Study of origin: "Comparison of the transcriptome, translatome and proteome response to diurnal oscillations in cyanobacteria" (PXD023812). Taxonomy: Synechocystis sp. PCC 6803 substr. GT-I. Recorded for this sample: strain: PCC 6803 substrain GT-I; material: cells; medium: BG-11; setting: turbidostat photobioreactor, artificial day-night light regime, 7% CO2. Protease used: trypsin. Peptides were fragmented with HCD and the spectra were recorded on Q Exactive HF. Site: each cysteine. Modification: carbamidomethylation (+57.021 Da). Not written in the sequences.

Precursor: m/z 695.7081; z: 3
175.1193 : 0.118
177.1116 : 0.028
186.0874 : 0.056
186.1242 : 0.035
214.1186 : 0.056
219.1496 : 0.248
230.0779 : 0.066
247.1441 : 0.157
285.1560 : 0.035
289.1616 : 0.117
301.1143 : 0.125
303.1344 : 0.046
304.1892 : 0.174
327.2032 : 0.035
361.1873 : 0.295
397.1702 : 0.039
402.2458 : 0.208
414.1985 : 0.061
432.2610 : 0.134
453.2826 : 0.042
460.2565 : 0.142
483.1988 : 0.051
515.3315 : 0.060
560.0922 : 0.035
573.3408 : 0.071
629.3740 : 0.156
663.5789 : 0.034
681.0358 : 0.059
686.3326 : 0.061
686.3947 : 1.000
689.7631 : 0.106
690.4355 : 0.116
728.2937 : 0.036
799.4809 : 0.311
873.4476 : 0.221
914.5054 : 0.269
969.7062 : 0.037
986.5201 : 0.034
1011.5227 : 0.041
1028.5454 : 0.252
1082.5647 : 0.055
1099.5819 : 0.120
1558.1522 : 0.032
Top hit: FVNVLNADLANDLGNLLNR [99%]
Mods: none
Calculated monoisotopic mass: 2084.1015 Da
Error: +0.5 ppm
Protein's organism: Synechocystis sp.
Precursor neutral mass: 2084.102 Da
Identified fragments: y6 = 686.3947, y7 = 799.4809, b3 = 361.1873, y8 = 914.5054, y9 = 1028.5454, a2 = 219.1496, b8 = 873.4476, y3 = 402.2458, b2 = 247.1441, y5 = 629.3740, b4 = 460.2565, a4 = 432.2610, internal NAD = 301.1143, y10 = 1099.5819, y1 = 175.1193, y2 = 289.1616, b5 = 573.3408, internal ND = 230.0779, internal LNAD = 414.1985, y4 = 515.3315, internal NA = 186.0874, internal VN = 214.1186, y10-NH3 = 1082.5647, y9-NH3 = 1011.5227, internal NVL = 327.2032, internal LGN = 285.1560, internal VN-CO = 186.1242